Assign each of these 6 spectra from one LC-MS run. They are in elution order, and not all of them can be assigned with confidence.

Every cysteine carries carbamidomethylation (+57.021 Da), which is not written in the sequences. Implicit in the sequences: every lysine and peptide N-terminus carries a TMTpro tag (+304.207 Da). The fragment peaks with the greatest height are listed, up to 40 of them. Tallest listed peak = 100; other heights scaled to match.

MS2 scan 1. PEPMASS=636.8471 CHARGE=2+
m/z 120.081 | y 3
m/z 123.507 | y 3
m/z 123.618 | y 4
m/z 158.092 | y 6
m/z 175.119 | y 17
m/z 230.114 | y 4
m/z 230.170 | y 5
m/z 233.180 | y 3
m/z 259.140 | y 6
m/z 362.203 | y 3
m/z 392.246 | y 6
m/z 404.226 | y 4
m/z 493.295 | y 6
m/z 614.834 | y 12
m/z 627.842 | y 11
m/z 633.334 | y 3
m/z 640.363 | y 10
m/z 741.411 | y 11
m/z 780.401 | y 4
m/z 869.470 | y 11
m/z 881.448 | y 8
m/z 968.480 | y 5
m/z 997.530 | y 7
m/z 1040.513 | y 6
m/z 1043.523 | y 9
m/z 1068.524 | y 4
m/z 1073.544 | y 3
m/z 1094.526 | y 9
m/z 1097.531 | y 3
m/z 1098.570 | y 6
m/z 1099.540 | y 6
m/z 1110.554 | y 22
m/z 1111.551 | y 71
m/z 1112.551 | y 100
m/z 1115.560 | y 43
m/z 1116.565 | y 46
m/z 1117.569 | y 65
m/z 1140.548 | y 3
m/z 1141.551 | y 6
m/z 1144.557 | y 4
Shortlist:
#1 STFTQQTR - near certain
Precursor error: +0.2 ppm; Intensity explained: 21%; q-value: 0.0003; Source protein: Dual specificity calcium/calmodulin-dependent 3',5'-cyclic nucleotide phosphodiesterase 1B (Pde1b, Q01065); Measured neutral mass: 1271.680 Da; Cleavage: one end was not made by the enzyme
Peak assignments:
m/z 120.081 | y 3 | label F immonium
m/z 123.507 | y 3 | label n/a
m/z 123.618 | y 4 | label n/a
m/z 158.092 | y 6 | label y1-NH3
m/z 175.119 | y 17 | label y1
m/z 230.114 | y 4 | label n/a
m/z 230.170 | y 5 | label n/a
m/z 233.180 | y 3 | label n/a
m/z 259.140 | y 6 | label y2-NH3
m/z 362.203 | y 3 | label n/a
m/z 392.246 | y 6 | label b1
m/z 404.226 | y 4 | label y3
m/z 493.295 | y 6 | label b2
m/z 614.834 | y 12 | label n/a
m/z 627.842 | y 11 | label p-H2O^2
m/z 633.334 | y 3 | label y5
m/z 640.363 | y 10 | label b3
m/z 741.411 | y 11 | label b4
m/z 780.401 | y 4 | label y6
m/z 869.470 | y 11 | label b5
m/z 881.448 | y 8 | label y7
m/z 968.480 | y 5 | label n/a
m/z 997.530 | y 7 | label b6
m/z 1040.513 | y 6 | label n/a
m/z 1043.523 | y 9 | label n/a
m/z 1068.524 | y 4 | label n/a
m/z 1073.544 | y 3 | label n/a
m/z 1094.526 | y 9 | label n/a
m/z 1097.531 | y 3 | label n/a
m/z 1098.570 | y 6 | label b7
m/z 1099.540 | y 6 | label n/a
m/z 1110.554 | y 22 | label n/a
m/z 1111.551 | y 71 | label n/a
m/z 1112.551 | y 100 | label n/a
m/z 1115.560 | y 43 | label n/a
m/z 1116.565 | y 46 | label n/a
m/z 1117.569 | y 65 | label n/a
m/z 1140.548 | y 3 | label n/a
m/z 1141.551 | y 6 | label n/a
m/z 1144.557 | y 4 | label n/a

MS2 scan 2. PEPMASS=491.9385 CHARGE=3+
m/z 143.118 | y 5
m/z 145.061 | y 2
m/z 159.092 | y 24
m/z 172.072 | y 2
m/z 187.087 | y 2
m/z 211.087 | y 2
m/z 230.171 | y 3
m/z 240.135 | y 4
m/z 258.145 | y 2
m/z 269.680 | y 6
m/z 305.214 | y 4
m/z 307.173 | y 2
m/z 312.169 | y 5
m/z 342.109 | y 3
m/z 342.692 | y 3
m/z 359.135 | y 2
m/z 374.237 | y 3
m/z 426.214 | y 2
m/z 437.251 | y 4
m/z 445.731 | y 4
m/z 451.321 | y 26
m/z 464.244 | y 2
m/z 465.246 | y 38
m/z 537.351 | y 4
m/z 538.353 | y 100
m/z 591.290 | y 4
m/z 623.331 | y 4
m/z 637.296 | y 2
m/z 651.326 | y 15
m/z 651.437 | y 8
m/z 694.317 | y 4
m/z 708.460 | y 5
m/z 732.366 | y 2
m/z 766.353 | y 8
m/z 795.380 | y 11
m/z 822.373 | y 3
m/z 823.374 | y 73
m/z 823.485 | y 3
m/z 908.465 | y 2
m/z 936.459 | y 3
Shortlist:
#1 CWN[Deamidated]GISK - near certain
Precursor error: -0.4 ppm; Intensity explained: 85%; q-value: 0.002; Source protein: Glypican-1 (Gpc1, Q9QZF2); Measured neutral mass: 1472.794 Da
Peak assignments:
m/z 143.118 | y 5 | label n/a
m/z 145.061 | y 2 | label n/a
m/z 159.092 | y 24 | label W immonium
m/z 172.072 | y 2 | label n/a
m/z 187.087 | y 2 | label n/a
m/z 211.087 | y 2 | label n/a
m/z 230.171 | y 3 | label n/a
m/z 240.135 | y 4 | label GIS-H2O internal
m/z 258.145 | y 2 | label GIS internal
m/z 269.680 | y 6 | label y2^2
m/z 305.214 | y 4 | label tag ion
m/z 307.173 | y 2 | label n/a
m/z 312.169 | y 5 | label n/a
m/z 342.109 | y 3 | label n/a
m/z 342.692 | y 3 | label n/a
m/z 359.135 | y 2 | label WN[Deamidated]G internal
m/z 374.237 | y 3 | label n/a
m/z 426.214 | y 2 | label n/a
m/z 437.251 | y 4 | label a1
m/z 445.731 | y 4 | label n/a
m/z 451.321 | y 26 | label y1
m/z 464.244 | y 2 | label n/a
m/z 465.246 | y 38 | label b1
m/z 537.351 | y 4 | label n/a
m/z 538.353 | y 100 | label y2
m/z 591.290 | y 4 | label n/a
m/z 623.331 | y 4 | label a2
m/z 637.296 | y 2 | label n/a
m/z 651.326 | y 15 | label b2
m/z 651.437 | y 8 | label y3
m/z 694.317 | y 4 | label n/a
m/z 708.460 | y 5 | label y4
m/z 732.366 | y 2 | label n/a
m/z 766.353 | y 8 | label b3
m/z 795.380 | y 11 | label a4
m/z 822.373 | y 3 | label n/a
m/z 823.374 | y 73 | label b4
m/z 823.485 | y 3 | label y5
m/z 908.465 | y 2 | label a5
m/z 936.459 | y 3 | label b5

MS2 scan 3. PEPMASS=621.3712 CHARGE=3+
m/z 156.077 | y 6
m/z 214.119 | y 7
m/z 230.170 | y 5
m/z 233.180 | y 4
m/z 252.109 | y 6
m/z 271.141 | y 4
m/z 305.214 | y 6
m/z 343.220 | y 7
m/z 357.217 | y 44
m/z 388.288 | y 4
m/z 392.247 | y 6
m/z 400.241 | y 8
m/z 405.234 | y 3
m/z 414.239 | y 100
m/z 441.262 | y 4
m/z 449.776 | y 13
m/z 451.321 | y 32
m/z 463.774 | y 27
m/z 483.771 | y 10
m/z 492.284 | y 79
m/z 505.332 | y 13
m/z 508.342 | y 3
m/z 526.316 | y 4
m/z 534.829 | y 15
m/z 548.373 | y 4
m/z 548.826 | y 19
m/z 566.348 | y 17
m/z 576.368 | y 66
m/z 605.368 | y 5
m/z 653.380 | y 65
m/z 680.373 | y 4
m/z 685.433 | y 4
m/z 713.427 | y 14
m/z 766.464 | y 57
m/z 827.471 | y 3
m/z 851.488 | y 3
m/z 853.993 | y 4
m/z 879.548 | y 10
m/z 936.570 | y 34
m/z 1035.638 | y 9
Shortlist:
#1 SLAHNVGIISDK - near certain
Precursor error: -0.0 ppm; Intensity explained: 88%; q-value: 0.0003; Source protein: Disintegrin and metalloproteinase domain-containing protein 22 (Adam22, Q9R1V6); Measured neutral mass: 1861.092 Da; Cleavage: one end was not made by the enzyme
Peak assignments:
m/z 156.077 | y 6 | label n/a
m/z 214.119 | y 7 | label NV internal
m/z 230.170 | y 5 | label n/a
m/z 233.180 | y 4 | label n/a
m/z 252.109 | y 6 | label HN internal
m/z 271.141 | y 4 | label NVG internal
m/z 305.214 | y 6 | label tag ion
m/z 343.220 | y 7 | label n/a
m/z 357.217 | y 44 | label b4^2
m/z 388.288 | y 4 | label n/a
m/z 392.247 | y 6 | label b1
m/z 400.241 | y 8 | label n/a
m/z 405.234 | y 3 | label b5-H2O^2
m/z 414.239 | y 100 | label b5^2
m/z 441.262 | y 4 | label n/a
m/z 449.776 | y 13 | label n/a
m/z 451.321 | y 32 | label y1
m/z 463.774 | y 27 | label b6^2
m/z 483.771 | y 10 | label b7-NH3^2
m/z 492.284 | y 79 | label b7^2
m/z 505.332 | y 13 | label b2
m/z 508.342 | y 3 | label n/a
m/z 526.316 | y 4 | label n/a
m/z 534.829 | y 15 | label n/a
m/z 548.373 | y 4 | label a3
m/z 548.826 | y 19 | label b8^2
m/z 566.348 | y 17 | label y2
m/z 576.368 | y 66 | label b3
m/z 605.368 | y 5 | label b9^2
m/z 653.380 | y 65 | label y3
m/z 680.373 | y 4 | label n/a
m/z 685.433 | y 4 | label a4
m/z 713.427 | y 14 | label b4
m/z 766.464 | y 57 | label y4
m/z 827.471 | y 3 | label b5
m/z 851.488 | y 3 | label n/a
m/z 853.993 | y 4 | label n/a
m/z 879.548 | y 10 | label y5
m/z 936.570 | y 34 | label y6
m/z 1035.638 | y 9 | label y7

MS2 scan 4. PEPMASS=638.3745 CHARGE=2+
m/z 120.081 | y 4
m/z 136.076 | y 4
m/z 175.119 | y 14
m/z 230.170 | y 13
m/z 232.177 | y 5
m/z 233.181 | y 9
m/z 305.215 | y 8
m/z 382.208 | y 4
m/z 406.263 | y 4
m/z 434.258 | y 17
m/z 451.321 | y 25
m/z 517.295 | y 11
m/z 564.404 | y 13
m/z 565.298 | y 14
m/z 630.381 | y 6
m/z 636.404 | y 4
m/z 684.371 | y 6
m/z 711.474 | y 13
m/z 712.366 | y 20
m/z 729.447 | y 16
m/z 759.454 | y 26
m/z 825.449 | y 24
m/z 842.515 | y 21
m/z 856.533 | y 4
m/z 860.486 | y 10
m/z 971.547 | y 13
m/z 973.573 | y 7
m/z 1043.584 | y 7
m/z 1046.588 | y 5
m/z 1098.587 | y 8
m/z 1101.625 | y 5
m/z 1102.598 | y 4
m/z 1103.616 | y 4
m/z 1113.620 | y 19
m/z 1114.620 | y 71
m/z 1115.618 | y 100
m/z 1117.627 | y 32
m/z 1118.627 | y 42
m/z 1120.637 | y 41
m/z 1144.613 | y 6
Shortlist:
#1 PDIVMLQR - likely
Measured neutral mass: 1274.734 Da
Peak assignments:
m/z 120.081 | y 4 | label n/a
m/z 136.076 | y 4 | label n/a
m/z 175.119 | y 14 | label y1
m/z 230.170 | y 13 | label n/a
m/z 232.177 | y 5 | label n/a
m/z 233.181 | y 9 | label n/a
m/z 305.215 | y 8 | label tag ion
m/z 382.208 | y 4 | label n/a
m/z 406.263 | y 4 | label n/a
m/z 434.258 | y 17 | label n/a
m/z 451.321 | y 25 | label n/a
m/z 517.295 | y 11 | label b2
m/z 564.404 | y 13 | label n/a
m/z 565.298 | y 14 | label n/a
m/z 630.381 | y 6 | label b3
m/z 636.404 | y 4 | label n/a
m/z 684.371 | y 6 | label n/a
m/z 711.474 | y 13 | label n/a
m/z 712.366 | y 20 | label n/a
m/z 729.447 | y 16 | label b4
m/z 759.454 | y 26 | label y6
m/z 825.449 | y 24 | label n/a
m/z 842.515 | y 21 | label n/a
m/z 856.533 | y 4 | label n/a
m/z 860.486 | y 10 | label b5
m/z 971.547 | y 13 | label n/a
m/z 973.573 | y 7 | label b6
m/z 1043.584 | y 7 | label n/a
m/z 1046.588 | y 5 | label n/a
m/z 1098.587 | y 8 | label n/a
m/z 1101.625 | y 5 | label b7
m/z 1102.598 | y 4 | label n/a
m/z 1103.616 | y 4 | label n/a
m/z 1113.620 | y 19 | label n/a
m/z 1114.620 | y 71 | label n/a
m/z 1115.618 | y 100 | label n/a
m/z 1117.627 | y 32 | label n/a
m/z 1118.627 | y 42 | label n/a
m/z 1120.637 | y 41 | label n/a
m/z 1144.613 | y 6 | label n/a

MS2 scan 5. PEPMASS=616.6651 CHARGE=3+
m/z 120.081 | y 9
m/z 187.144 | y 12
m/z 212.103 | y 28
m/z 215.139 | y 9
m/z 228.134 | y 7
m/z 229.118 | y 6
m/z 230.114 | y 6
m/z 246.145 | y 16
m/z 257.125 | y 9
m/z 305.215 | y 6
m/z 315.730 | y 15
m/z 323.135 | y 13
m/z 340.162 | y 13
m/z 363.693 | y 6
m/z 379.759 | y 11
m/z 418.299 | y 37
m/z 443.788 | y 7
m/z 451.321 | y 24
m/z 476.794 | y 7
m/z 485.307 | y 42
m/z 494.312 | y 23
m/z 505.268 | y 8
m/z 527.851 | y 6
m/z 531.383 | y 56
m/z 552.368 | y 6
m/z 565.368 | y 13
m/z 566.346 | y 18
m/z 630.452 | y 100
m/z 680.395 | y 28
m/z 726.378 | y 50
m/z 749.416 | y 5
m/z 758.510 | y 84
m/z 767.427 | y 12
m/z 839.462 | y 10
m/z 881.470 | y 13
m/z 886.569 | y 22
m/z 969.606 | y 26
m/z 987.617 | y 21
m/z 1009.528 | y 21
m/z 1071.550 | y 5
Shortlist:
#1 LFDSNQICDK - near certain
Precursor error: -0.5 ppm; Intensity explained: 31%; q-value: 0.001; Source protein: EPM2A-interacting protein 1 (Epm2aip1, Q8VEH5); Measured neutral mass: 1846.973 Da; Cleavage: one end was not made by the enzyme
Peak assignments:
m/z 120.081 | y 9 | label F immonium
m/z 187.144 | y 12 | label n/a
m/z 212.103 | y 28 | label n/a
m/z 215.139 | y 9 | label n/a
m/z 228.134 | y 7 | label n/a
m/z 229.118 | y 6 | label n/a
m/z 230.114 | y 6 | label n/a
m/z 246.145 | y 16 | label n/a
m/z 257.125 | y 9 | label n/a
m/z 305.215 | y 6 | label tag ion
m/z 315.730 | y 15 | label n/a
m/z 323.135 | y 13 | label n/a
m/z 340.162 | y 13 | label n/a
m/z 363.693 | y 6 | label y3^2
m/z 379.759 | y 11 | label n/a
m/z 418.299 | y 37 | label b1
m/z 443.788 | y 7 | label n/a
m/z 451.321 | y 24 | label y1
m/z 476.794 | y 7 | label n/a
m/z 485.307 | y 42 | label n/a
m/z 494.312 | y 23 | label n/a
m/z 505.268 | y 8 | label n/a
m/z 527.851 | y 6 | label n/a
m/z 531.383 | y 56 | label n/a
m/z 552.368 | y 6 | label n/a
m/z 565.368 | y 13 | label b2
m/z 566.346 | y 18 | label y2
m/z 630.452 | y 100 | label n/a
m/z 680.395 | y 28 | label b3
m/z 726.378 | y 50 | label y3
m/z 749.416 | y 5 | label b4-H2O
m/z 758.510 | y 84 | label n/a
m/z 767.427 | y 12 | label b4
m/z 839.462 | y 10 | label y4
m/z 881.470 | y 13 | label b5
m/z 886.569 | y 22 | label n/a
m/z 969.606 | y 26 | label n/a
m/z 987.617 | y 21 | label n/a
m/z 1009.528 | y 21 | label b6
m/z 1071.550 | y 5 | label n/a

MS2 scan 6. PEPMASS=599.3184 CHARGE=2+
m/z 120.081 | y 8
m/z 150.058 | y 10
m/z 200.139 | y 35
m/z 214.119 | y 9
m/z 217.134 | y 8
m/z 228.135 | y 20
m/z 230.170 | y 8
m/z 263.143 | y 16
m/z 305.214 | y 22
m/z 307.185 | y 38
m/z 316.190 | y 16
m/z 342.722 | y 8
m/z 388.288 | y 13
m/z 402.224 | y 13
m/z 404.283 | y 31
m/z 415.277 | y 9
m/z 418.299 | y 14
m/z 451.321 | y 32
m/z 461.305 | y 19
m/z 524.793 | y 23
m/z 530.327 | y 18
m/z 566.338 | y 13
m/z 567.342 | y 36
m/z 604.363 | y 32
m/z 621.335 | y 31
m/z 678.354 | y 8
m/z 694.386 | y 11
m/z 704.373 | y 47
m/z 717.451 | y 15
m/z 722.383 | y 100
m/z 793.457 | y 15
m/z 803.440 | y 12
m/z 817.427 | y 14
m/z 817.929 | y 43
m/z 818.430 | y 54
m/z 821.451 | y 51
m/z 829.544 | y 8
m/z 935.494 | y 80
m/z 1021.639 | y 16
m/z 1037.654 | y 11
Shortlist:
#1 VGCTVNLM - near certain
Precursor error: +0.4 ppm; Intensity explained: 53%; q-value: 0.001; Source protein: Dedicator of cytokinesis protein 3 (Dock3, Q8CIQ7); Measured neutral mass: 1196.622 Da; Cleavage: one end was not made by the enzyme
Peak assignments:
m/z 120.081 | y 8 | label n/a
m/z 150.058 | y 10 | label y1
m/z 200.139 | y 35 | label NL-CO internal
m/z 214.119 | y 9 | label VN internal
m/z 217.134 | y 8 | label n/a
m/z 228.135 | y 20 | label NL internal
m/z 230.170 | y 8 | label n/a
m/z 263.143 | y 16 | label y2
m/z 305.214 | y 22 | label tag ion
m/z 307.185 | y 38 | label n/a
m/z 316.190 | y 16 | label n/a
m/z 342.722 | y 8 | label n/a
m/z 388.288 | y 13 | label n/a
m/z 402.224 | y 13 | label n/a
m/z 404.283 | y 31 | label b1
m/z 415.277 | y 9 | label n/a
m/z 418.299 | y 14 | label n/a
m/z 451.321 | y 32 | label n/a
m/z 461.305 | y 19 | label b2
m/z 524.793 | y 23 | label n/a
m/z 530.327 | y 18 | label n/a
m/z 566.338 | y 13 | label n/a
m/z 567.342 | y 36 | label n/a
m/z 604.363 | y 32 | label n/a
m/z 621.335 | y 31 | label b3
m/z 678.354 | y 8 | label n/a
m/z 694.386 | y 11 | label a4
m/z 704.373 | y 47 | label b4-H2O
m/z 717.451 | y 15 | label n/a
m/z 722.383 | y 100 | label b4
m/z 793.457 | y 15 | label a5
m/z 803.440 | y 12 | label b5-H2O
m/z 817.427 | y 14 | label n/a
m/z 817.929 | y 43 | label n/a
m/z 818.430 | y 54 | label n/a
m/z 821.451 | y 51 | label b5
m/z 829.544 | y 8 | label n/a
m/z 935.494 | y 80 | label b6
m/z 1021.639 | y 16 | label n/a
m/z 1037.654 | y 11 | label n/a

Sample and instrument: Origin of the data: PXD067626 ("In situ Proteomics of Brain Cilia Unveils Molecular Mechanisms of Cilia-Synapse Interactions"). The specimen is from Mus musculus. Recorded for this sample: extract: streptavidin-enriched biotinylated proteins; fraction: fraction 7. For digestion, trypsin was used. Note that fragmentation was by HCD.